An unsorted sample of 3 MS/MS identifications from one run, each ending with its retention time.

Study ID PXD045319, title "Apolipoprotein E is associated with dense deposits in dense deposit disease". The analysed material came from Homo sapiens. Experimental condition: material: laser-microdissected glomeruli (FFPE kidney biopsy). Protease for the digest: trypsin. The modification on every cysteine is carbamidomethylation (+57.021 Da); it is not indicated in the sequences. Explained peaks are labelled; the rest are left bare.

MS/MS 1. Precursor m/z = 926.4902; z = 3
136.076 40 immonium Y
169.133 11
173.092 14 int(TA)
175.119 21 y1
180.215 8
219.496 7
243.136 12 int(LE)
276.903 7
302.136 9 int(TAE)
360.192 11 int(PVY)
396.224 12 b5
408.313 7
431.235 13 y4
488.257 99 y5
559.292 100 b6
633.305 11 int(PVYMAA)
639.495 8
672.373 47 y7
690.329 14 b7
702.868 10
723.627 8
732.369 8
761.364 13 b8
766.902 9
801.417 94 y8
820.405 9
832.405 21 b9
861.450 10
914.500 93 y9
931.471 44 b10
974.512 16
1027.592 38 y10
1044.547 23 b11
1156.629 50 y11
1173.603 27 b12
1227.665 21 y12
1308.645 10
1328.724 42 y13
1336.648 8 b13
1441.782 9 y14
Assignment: AGAPVYMAAVLEYLTAEILELAGNAAR
Match confidence: confident
RT: 98.6 min

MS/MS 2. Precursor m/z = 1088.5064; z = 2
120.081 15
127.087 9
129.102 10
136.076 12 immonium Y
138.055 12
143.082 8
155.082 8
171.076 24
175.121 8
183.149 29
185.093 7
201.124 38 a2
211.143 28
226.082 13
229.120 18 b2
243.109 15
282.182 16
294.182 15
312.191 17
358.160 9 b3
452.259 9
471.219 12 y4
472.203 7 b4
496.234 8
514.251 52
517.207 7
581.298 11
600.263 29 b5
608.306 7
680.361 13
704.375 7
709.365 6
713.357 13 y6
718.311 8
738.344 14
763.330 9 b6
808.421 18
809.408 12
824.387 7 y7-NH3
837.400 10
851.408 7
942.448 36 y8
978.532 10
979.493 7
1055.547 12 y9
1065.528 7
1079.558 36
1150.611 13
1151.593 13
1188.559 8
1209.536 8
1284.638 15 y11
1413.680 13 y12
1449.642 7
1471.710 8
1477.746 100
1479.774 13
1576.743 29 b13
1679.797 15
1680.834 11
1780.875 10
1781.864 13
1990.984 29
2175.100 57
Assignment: DIENQYETQITQIEHEVS
Match confidence: confident
RT: 62.0 min

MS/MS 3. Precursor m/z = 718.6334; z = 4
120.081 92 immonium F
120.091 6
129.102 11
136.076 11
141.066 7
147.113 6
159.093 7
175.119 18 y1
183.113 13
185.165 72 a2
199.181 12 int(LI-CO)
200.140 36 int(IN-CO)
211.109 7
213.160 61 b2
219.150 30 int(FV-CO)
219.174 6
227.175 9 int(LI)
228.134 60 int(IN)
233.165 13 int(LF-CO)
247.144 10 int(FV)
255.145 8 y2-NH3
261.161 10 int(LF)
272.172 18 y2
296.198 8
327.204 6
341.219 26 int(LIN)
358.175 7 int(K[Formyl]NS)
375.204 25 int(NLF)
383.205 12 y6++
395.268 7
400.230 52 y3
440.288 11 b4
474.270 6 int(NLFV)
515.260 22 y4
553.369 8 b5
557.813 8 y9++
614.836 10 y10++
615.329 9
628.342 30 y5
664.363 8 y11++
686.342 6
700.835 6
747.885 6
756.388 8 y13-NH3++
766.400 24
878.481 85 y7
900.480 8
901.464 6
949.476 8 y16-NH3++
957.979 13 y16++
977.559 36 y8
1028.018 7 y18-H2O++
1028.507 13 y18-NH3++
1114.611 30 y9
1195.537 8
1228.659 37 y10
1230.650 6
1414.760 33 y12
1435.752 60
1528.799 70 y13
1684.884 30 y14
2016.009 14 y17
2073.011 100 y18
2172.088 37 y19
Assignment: VLINLFVGTDDK[Formyl]NSVNHVIHIDQPR
Match confidence: fairly confident
RT: 64.9 min